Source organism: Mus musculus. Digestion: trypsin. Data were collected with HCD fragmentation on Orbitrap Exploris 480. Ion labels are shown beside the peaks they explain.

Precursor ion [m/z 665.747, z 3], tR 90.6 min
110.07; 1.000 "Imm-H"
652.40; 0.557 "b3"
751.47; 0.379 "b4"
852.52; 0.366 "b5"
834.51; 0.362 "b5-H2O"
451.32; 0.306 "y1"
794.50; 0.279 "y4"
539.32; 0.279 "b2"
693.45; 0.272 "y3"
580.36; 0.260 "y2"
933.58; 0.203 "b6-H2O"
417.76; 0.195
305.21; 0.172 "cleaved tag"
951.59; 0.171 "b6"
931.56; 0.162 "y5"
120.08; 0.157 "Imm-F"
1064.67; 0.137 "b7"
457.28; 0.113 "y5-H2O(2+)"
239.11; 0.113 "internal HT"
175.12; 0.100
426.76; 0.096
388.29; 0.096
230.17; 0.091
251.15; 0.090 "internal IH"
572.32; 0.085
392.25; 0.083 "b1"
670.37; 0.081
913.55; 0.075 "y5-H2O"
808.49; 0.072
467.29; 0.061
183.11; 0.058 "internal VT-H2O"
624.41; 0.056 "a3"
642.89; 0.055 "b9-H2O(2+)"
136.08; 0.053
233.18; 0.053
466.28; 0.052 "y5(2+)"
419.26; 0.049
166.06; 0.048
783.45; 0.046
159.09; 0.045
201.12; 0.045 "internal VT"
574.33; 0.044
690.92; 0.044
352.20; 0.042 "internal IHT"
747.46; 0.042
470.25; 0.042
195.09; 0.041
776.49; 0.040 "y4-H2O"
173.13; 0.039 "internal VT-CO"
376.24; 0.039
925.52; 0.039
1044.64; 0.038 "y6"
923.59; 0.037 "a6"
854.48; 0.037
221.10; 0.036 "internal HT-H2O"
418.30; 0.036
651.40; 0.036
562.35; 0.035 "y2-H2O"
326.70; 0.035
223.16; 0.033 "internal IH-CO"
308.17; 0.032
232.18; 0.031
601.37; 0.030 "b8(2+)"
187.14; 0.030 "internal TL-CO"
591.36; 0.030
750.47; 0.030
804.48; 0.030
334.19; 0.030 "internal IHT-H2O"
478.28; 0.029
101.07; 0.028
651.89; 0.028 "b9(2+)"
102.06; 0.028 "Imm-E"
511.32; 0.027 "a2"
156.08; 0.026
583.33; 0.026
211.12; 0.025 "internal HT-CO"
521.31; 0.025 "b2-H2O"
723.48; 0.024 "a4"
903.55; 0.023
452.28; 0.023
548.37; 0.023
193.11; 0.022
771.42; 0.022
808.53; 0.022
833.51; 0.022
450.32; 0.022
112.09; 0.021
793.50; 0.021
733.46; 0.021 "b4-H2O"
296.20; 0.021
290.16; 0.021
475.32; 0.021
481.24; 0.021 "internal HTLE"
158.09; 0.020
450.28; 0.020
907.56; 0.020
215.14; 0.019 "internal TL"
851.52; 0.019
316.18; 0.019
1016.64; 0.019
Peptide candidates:
  (tmtpro)-SFLVTVIHTLEK(tmtpro), probability 99%
Molecular formula: C81[13C]14H157N17[15N]4O24; Monoisotopic mass: 1994.2061 Da; Matched intensity: 74%; Bond coverage: 11 of 11; Neutral mass: 1994.219 Da